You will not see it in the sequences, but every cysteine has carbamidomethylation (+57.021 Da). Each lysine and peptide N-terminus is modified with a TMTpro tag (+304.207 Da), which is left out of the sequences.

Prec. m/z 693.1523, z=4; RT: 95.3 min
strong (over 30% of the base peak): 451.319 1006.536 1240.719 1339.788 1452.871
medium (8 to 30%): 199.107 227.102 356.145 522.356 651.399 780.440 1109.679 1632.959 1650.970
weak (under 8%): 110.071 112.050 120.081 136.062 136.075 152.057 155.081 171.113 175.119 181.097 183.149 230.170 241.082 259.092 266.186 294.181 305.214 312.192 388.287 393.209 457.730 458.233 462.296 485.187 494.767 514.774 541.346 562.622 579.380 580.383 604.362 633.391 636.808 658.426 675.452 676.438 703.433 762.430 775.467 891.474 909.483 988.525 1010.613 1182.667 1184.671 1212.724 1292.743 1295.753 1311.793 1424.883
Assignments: 1339.79 b(7), 1452.87 b(8), 1240.72 b(6), 451.32 y(1), 1006.54 y(6), 1109.68 b(5), 522.36 y(2), 1632.96 b(10)-H2O, 780.44 y(4), 227.10 internal PE, 651.40 y(3), 199.11 internal PT, 356.15 internal PEE, 1650.97 b(10), 181.10 internal PT-H2O, 305.21 tag ion, 909.48 y(5), 1311.79 a(7), 1212.72 a(6), 1010.61 b(4), 462.30 b(3)^2, 485.19 internal PEEE, 1424.88 a(8), 762.43 y(4)-H2O, 171.11 internal PT-CO, 241.08 internal EE-H2O, 294.18 internal LPT-H2O, 633.39 y(3)-H2O, 891.47 y(5)-H2O, 494.77 y(6)-H2O^2, 312.19 internal LPT, 775.47 b(9)^2, 259.09 internal EE, 988.53 y(15)^2
Suggested sequence: KGESVMVLPTLPEEEAK
Match probability: 99%
PTMs: only the fixed ones; Calculated mass: 2768.5816 Da; Error: -0.5 ppm; Share of listed intensity explained: 89%; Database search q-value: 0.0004; Protein match: Peroxiredoxin-6 (Prdx6, O35244); Protein positions: 183-199; Observed mass: 2768.580 Da

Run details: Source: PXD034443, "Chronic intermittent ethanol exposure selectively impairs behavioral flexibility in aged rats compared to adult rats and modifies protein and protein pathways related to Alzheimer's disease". The analysed material came from Rattus norvegicus. Sample conditions: material: hippocampus; time: young adult (8 weeks old at start); extract: phosphopeptide enrichment; tmt mix: ethanol gavage and water gavage rats; fraction: 10. The digest was prepared with trypsin. The peptides were measured on Q Exactive HF.